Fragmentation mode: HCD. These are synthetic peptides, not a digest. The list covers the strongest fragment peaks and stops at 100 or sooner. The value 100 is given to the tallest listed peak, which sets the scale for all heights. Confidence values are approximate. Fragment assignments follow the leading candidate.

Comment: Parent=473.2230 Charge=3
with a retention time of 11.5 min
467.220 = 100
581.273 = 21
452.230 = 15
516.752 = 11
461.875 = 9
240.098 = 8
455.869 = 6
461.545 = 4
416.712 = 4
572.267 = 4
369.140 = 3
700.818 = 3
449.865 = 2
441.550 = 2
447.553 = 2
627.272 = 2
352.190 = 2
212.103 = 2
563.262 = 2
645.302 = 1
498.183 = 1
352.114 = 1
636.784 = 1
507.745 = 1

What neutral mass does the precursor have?
The m/z less the proton mass (1.00728), all multiplied by 3, is 1416.647 Da.

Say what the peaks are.
y6^2 at 352.190; y7^2 at 416.712; y8^2 at 452.230; y9^2 at 516.752; y10^2 at 581.273; y11^2 at 645.302; y9-18^2 at 507.745; y10-18^2 at 572.267; y11-17^2 at 636.784; b2-17 at 240.098; b3-17 at 369.140; b4-17 at 498.183; b11-18^2 at 627.272; precursor-18^3 at 467.220

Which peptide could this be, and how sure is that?
QQEEAERAEAEK 0.99

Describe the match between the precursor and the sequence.
The error is -0.7 ppm, given a calculated m/z of 473.2233.

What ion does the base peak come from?
At m/z 467.220 the ion is precursor-18^3, which denotes the whole peptide after loss of water.

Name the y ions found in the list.
y6, y7, y8, y9, y10 and y11.